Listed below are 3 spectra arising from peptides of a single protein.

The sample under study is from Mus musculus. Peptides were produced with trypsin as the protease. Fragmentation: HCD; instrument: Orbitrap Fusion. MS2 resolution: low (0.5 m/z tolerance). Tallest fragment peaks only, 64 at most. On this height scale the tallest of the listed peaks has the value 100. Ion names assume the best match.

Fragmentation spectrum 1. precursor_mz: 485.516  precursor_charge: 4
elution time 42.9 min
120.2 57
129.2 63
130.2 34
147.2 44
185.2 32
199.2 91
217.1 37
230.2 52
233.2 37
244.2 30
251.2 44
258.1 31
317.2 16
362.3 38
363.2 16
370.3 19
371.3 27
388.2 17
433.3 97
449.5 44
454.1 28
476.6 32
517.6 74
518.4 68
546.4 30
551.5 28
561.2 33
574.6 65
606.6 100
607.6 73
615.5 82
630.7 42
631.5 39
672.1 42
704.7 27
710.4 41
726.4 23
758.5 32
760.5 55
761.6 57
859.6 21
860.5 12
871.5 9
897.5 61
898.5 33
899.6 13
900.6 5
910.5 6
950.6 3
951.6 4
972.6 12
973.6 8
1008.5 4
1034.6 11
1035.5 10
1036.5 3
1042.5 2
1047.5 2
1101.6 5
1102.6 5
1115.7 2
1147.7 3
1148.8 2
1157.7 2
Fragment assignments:
mz,ion
120.2,imm. F
129.2,y1-18
147.2,y1
230.2,b2
317.2,b3
362.3,y3
449.5,y8^2
546.4,y5
574.6,y10^2
704.7,y12^2
760.5,y7
761.6,y13^2
910.5,y16-18^2
1034.6,y9
1042.5,b9
1147.7,y10
1148.8,y10 13C
What it could be:
#1 TQSTNFLIHHLTALSQK [0.98]

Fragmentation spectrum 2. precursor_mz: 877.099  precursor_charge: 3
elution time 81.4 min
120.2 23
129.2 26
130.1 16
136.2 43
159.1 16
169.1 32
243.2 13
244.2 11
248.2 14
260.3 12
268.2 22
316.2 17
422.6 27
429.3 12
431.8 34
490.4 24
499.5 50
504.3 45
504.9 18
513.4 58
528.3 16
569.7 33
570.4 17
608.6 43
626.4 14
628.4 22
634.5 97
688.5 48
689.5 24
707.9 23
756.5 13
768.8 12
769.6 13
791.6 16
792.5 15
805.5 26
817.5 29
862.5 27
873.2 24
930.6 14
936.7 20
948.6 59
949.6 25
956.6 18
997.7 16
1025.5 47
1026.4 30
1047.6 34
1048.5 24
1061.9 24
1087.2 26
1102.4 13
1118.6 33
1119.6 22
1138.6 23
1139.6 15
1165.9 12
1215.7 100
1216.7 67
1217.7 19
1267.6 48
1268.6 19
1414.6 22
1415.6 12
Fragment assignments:
mz,ion
120.2,imm. F
129.2,y1-18
136.2,imm. Y
243.2,y2-17
248.2,b2-18
260.3,y2
431.8,b7^2
513.4,b8^2
569.7,b9^2
608.6,y11^2
634.5,b10^2
688.5,y6
689.5,y6 13C
707.9,b11^2
756.5,b12^2
817.5,y7
862.5,b7
930.6,y8-18
948.6,y8
949.6,y8 13C
1025.5,b8
1026.4,b8 13C
1047.6,y9
1048.5,y9 13C
1118.6,y10
1119.6,y10 13C
1138.6,b9
1139.6,b9 13C
1215.7,y11
1216.7,y11 13C
1267.6,b10
1268.6,b10 13C
1414.6,b11
1415.6,b11 13C
What it could be:
#1 HQHEENSYIEFPAVMEPAFIIK [0.99]

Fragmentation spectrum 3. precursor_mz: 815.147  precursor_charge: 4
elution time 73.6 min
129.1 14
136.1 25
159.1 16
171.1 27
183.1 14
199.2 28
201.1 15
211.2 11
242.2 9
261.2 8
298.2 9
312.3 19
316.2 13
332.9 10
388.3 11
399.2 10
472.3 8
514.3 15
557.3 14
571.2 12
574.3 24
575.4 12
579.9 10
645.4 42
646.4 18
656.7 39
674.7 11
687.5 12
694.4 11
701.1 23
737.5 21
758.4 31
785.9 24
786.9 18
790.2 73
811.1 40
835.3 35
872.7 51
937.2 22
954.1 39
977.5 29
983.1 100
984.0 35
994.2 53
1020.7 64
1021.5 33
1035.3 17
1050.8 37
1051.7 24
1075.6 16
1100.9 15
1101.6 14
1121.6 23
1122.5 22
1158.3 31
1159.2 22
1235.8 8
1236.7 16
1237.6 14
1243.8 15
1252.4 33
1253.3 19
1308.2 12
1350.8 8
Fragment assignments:
mz,ion
159.1,imm. W
171.1,a2
199.2,b2
312.3,b3
388.3,y3
399.2,b4
514.3,b5
557.3,y4-17
574.3,y4
645.4,y5
646.4,y5 13C
687.5,y11^2
737.5,b7-18
758.4,y6
835.3,y21^3
872.7,y14^2
937.2,y15^2
954.1,y24^3
983.1,y25^3
994.2,y16^2
1020.7,y8 or y26^3
1050.8,y17^2
1121.6,y9
1158.3,y19^2
1236.7,y10
1237.6,y10 13C
1252.4,y21^2
What it could be:
#1 TPLSDLQGMNTLNEKNQHDTFDIAWNVR [0.99]

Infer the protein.
Unconventional myosin-IXa (Myo9a, Q8C170).